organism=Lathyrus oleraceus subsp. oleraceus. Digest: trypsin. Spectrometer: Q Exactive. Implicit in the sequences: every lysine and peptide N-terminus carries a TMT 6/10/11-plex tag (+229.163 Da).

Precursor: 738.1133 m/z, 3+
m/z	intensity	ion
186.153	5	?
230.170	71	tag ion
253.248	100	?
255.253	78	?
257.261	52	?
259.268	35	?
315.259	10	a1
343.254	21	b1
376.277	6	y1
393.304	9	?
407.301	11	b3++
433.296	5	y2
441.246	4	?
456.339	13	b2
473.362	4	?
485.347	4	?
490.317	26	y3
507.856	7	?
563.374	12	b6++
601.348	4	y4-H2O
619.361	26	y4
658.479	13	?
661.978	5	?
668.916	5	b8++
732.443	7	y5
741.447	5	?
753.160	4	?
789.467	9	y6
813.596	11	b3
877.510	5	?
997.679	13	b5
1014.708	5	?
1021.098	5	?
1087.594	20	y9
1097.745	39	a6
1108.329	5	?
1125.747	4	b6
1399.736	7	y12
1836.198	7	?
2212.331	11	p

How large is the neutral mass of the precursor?
Neutral mass = 3 × (m/z − 1.00728) = 2211.318 Da.

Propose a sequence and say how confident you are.
1. LLKPSQPNSGIEGGK [0.99]

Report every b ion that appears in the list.
b1, b2, b3, b5, b6 and b8.

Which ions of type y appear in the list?
y1, y2, y3, y4, y5, y6, y9 and y12.